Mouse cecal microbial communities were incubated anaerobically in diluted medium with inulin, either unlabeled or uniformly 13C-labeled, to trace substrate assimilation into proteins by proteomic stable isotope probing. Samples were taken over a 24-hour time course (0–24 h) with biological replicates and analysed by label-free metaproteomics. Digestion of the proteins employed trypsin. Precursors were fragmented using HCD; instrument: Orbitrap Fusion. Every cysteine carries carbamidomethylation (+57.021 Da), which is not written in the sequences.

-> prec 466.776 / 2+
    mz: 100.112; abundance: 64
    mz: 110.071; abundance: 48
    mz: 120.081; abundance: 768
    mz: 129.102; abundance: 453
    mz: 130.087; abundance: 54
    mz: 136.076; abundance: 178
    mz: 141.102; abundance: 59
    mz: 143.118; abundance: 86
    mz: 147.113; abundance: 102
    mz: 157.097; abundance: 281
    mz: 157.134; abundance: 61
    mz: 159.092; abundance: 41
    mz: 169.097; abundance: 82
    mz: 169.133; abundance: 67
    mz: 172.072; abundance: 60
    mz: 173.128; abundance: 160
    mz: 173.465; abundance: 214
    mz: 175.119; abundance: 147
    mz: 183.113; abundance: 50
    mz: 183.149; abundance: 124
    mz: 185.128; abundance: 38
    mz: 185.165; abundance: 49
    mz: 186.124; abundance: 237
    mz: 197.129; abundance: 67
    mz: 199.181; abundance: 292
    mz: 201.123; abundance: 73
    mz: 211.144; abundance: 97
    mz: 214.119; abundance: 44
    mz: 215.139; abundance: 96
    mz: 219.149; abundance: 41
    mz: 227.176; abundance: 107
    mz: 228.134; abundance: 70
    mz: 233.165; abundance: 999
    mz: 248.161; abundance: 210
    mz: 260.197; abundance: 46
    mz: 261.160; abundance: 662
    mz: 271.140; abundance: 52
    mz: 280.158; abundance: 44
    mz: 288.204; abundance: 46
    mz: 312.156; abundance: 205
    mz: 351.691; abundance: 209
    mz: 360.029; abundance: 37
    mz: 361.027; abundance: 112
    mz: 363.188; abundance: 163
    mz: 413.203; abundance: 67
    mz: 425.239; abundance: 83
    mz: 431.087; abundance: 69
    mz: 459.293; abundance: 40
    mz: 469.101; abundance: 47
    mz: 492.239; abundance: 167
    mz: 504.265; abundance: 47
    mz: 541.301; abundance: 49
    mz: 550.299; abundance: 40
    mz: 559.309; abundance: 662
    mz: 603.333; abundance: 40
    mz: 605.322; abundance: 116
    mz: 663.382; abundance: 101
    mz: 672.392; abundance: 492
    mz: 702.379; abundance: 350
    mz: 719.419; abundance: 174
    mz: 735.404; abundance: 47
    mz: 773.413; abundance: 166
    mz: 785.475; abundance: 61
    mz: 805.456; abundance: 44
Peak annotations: 233.17 a2+, 120.08 F immonium, 261.16 b2+, 559.31 y5+, 672.39 y6+, 129.10 y1-H2O+, 199.18 int(LL-CO), 248.16 y2+, 312.16 int(PVD), 363.19 y3+, 183.15 int(LP-CO), 227.18 int(LL), 147.11 y1+, 211.14 int(LP), 425.24 int(LPVD), 169.13 int(PV-CO), 197.13 int(PV), 413.20 int(PVDT), 785.48 y7+, 130.09 y1-NH3+, 541.30 y5-H2O+, 280.16 y5++
Suggested sequence: FLLPVDTK - high, 99%
Chemical formula: C45H73N9O12
Theoretical neutral mass: 931.5379 Da
Share of listed intensity explained: 59%
Bond coverage: 6 of 7
Residues whose order the peaks leave open: P4-V5